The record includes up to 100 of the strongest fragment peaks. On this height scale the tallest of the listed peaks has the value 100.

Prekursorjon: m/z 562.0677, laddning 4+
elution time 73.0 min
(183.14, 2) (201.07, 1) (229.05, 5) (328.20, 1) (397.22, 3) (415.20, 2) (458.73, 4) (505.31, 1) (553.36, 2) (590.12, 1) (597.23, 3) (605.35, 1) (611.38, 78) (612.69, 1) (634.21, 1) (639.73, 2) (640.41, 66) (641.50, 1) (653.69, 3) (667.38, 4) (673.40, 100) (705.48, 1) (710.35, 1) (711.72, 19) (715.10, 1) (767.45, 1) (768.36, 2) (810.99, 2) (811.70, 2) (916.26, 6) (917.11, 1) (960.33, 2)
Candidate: LDVSPISDIIGIKDKETFVR
ID confidence: 90%
Competing matches: none in contention
Elemental formula: C101H169N25O32
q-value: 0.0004
Protein match: Electron transfer flavoprotein subunit alpha (A0A8W8HS69)
Residues: 128-147
Neutral mass: 2244.242 Da
Identified fragments: y(11)^2+ = 653.69 | y(14)^2+ = 810.99 | y(16)^2+ = 916.26 | y(16)^3+ = 611.38 | y(17)^3+ = 640.41 | y(18)^3+ = 673.40 | y(19)^3+ = 711.72 | b(2) = 229.05 | b(4) = 415.20 | b(4)-18 = 397.22

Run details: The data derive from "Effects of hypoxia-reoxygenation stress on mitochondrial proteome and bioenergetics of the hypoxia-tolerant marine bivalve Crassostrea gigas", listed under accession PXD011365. The sample was sourced from Magallana gigas. Conditions of this sample: material: gill mitochondria. Enzyme: trypsin. Fragmentation | CID. Fragment tolerance: 0.5 m/z.